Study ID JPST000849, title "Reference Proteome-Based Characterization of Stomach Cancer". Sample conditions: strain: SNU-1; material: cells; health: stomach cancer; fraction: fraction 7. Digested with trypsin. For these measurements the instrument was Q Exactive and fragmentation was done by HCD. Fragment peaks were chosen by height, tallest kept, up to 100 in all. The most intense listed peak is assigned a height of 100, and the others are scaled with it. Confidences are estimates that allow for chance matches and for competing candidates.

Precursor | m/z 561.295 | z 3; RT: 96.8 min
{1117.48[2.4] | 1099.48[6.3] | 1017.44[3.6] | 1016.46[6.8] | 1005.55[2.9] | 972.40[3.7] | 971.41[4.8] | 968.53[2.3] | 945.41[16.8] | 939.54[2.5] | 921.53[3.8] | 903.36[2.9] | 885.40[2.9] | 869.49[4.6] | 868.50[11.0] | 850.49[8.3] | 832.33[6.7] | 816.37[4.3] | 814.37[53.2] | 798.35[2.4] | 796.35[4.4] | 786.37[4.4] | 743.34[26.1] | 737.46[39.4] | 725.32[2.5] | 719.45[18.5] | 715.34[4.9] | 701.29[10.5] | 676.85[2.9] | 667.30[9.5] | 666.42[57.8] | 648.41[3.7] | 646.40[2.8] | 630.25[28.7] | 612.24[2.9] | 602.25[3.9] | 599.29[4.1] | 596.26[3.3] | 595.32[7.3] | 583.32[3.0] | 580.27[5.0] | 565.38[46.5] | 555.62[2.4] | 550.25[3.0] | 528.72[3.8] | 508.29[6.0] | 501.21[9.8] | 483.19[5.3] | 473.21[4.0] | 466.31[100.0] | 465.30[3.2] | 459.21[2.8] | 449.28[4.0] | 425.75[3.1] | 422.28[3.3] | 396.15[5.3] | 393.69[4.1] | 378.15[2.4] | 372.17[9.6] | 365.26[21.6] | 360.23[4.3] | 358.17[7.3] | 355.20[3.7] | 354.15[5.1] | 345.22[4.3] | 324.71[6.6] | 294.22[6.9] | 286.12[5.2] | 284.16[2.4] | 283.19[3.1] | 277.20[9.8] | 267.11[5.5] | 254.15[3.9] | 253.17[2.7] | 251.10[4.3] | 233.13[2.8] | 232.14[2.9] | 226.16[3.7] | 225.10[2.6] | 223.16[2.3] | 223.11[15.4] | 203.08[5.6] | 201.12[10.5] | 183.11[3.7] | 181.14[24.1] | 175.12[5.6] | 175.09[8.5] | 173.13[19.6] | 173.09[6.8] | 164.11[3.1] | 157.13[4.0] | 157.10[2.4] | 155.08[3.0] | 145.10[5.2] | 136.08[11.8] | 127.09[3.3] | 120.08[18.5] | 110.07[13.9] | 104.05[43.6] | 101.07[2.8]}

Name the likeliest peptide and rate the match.
FSHEEIAMATVTALR[+6.0201], 0.99

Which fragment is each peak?
- 181.14: y1
- 294.22: y2
- 365.26: y3
- 466.31: y4
- 565.38: y5
- 283.19: y5++
- 666.42: y6
- 737.46: y7
- 868.50: y8
- 939.54: y9
- 372.17: b3
- 501.21: b4
- 630.25: b5
- 743.34: b6
- 814.37: b7
- 945.41: b8
- 473.21: b8++
- 164.11: y1-NH3
- 277.20: y2-NH3
- 449.28: y4-NH3
- 648.41: y6-H2O
- 324.71: y6-H2O++
- 719.45: y7-H2O
- 360.23: y7-H2O++
- 850.49: y8-H2O
- 425.75: y8-H2O++
- 921.53: y9-H2O
- 354.15: b3-H2O
- 612.24: b5-H2O
- 725.32: b6-H2O
- 1099.48: b10-H2O
- 550.25: b10-H2O++
- 602.25: a5
- 715.34: a6
- 555.62: p-NH3+++
- 145.10: int. AT-CO
- 155.08: int. AT-H2O
- 173.09: int. AT
- 173.13: int. TV-CO
- 175.09: int. AM-CO
- 183.11: int. TV-H2O
- 201.12: int. TV
- 203.08: int. AM
- 225.10: int. SH
- 267.11: int. HE
- 396.15: int. HEE
- 483.19: int. SHEE
- 104.05: immonium M
- 110.07: immonium H
- 120.08: immonium F